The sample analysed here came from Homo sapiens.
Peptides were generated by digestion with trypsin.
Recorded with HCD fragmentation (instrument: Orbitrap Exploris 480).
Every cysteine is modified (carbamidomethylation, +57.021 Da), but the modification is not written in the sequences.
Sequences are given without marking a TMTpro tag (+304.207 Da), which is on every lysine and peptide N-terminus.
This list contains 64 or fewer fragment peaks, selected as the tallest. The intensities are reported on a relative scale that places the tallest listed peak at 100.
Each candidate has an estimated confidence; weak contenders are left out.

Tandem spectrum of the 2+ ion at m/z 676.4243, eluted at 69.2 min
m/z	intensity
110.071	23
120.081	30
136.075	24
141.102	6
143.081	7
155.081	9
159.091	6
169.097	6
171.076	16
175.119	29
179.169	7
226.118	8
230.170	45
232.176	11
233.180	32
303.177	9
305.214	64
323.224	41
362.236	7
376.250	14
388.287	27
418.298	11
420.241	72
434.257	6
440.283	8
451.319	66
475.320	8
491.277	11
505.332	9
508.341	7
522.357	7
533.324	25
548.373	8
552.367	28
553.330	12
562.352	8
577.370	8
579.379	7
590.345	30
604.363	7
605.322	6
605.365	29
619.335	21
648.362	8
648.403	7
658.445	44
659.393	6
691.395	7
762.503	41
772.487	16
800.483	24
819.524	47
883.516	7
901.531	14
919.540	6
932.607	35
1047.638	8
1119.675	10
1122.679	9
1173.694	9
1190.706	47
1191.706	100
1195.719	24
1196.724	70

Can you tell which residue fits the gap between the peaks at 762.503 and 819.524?
The two peaks differ by 57.021; this matches glycine (G), residue mass 57.021.

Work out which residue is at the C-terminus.
Lysine, i.e. K.

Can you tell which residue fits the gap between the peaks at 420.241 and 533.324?
Delta = 113.083; match: leucine or isoleucine (L/I) (residue mass 113.084).

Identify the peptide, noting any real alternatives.
DLGPLTK
Estimated confidence: very likely

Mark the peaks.
- 451.319: y1
- 552.367: y2
- 762.503: y4
- 819.524: y5
- 932.607: y6
- 420.241: b1
- 533.324: b2
- 590.345: b3
- 800.483: b5
- 901.531: b6
- 883.516: b6-H2O
- 505.332: a2
- 562.352: a3
- 772.487: a5
- 305.214: tag ion

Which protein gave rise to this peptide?
Apolipoprotein C-IV (APOC4, P55056), residues 92 to 98.

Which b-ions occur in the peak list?
b1, b2, b3, b5 and b6.

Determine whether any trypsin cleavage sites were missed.
Zero.